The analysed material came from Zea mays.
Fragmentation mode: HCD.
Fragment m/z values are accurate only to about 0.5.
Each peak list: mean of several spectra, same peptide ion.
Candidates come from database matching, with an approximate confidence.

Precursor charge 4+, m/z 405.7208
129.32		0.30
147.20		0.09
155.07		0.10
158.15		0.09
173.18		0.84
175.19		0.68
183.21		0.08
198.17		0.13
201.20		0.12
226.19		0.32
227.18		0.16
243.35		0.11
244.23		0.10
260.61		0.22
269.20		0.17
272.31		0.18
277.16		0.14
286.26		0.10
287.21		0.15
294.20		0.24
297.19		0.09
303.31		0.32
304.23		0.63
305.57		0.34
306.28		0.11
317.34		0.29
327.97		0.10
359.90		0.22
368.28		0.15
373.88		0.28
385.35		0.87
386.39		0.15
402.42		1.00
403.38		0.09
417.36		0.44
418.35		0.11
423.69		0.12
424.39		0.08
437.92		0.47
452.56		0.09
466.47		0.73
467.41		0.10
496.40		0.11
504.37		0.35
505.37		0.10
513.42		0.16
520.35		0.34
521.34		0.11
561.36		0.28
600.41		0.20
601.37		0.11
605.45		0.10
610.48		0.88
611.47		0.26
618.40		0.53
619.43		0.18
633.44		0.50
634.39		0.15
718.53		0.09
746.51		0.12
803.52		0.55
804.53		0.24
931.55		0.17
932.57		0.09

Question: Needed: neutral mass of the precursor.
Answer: By the relation M = (m/z − 1.00728) × 4, M is 1618.854 Da.

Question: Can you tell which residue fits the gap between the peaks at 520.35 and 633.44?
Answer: The distance between the peaks is 113.09, which fits the residue mass of leucine or isoleucine (L/I), 113.08.

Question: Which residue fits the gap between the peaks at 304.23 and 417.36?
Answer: Gap of 113.13 observed, consistent with residue mass 113.08 for leucine or isoleucine (L/I).

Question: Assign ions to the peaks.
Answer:
ion	m/z
y1 +R	175.19
y2 +E	304.23
y3 +L	417.36
y4 +S	504.37
y5 +G	561.36
y6 +G	618.40
b2 +HR	294.20
b4 +PE	520.35
b5 +L	633.44
b5^2	317.34
b7 +LG	803.52
b7^2	402.42
b9 +AG	931.55
b9^2	466.47
y1-NH3	158.15
y2-H2O	286.26
y2-NH3	287.21
y6-H2O	600.41
b2-NH3	277.16
a5	605.45
a6	718.53
y8^2 or b6^2	373.88
y10^2 or b8^2	437.92
b6 or y8	746.51
y3 13C	418.35
y4 13C	505.37
b4 13C	521.34
y6 13C	619.43
b5 13C	634.39
b7 13C	804.53
b9 13C	932.57

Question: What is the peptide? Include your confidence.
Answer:
1. HRPELLGAGAGGSLER (99%)

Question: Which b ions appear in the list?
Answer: b2, b4, b5, b7 and b9.

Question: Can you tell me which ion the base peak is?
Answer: At m/z 402.42 the ion is b7^2, which denotes the first 7 residues (HRPELLG), charge 2+.

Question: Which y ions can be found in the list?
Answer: y1, y2, y3, y4, y5 and y6.